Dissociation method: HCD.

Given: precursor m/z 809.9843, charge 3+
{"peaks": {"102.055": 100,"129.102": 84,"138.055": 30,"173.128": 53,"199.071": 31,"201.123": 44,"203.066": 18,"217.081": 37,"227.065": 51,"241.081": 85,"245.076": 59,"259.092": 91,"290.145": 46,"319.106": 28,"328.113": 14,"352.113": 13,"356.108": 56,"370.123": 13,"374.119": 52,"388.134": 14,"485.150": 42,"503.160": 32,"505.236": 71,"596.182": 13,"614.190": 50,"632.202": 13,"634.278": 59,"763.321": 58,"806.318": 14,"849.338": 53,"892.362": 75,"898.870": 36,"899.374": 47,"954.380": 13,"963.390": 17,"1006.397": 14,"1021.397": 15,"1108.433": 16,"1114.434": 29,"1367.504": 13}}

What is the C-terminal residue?
Aspartate, i.e. D.

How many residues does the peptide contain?
Its length is 21 residues.

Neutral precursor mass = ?
2426.931 Da, found by subtracting 1.00728 from the m/z and multiplying the difference by 3.

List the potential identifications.
EDEEEVSDKGSDSEEEETNRD (99%)

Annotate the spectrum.
ion	m/z
a1	102.055
SD internal	203.066
a2	217.081
b2-H2O	227.065
EE-H2O internal	241.081
b2	245.076
EE internal	259.092
y2	290.145
b3-H2O	356.108
EEE-H2O internal	370.123
b3	374.119
EEE internal	388.134
b4-H2O	485.150
b4	503.160
y4	505.236
b5-H2O	614.190
b5	632.202
y5	634.278
y6	763.321
y15++	849.338
y7	892.362
y16++	898.870
y16++ isotope	899.374
y17-H2O++	954.380
y17++	963.390
y8	1021.397
y9	1108.433
y12	1367.504

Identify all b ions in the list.
b2, b3, b4 and b5.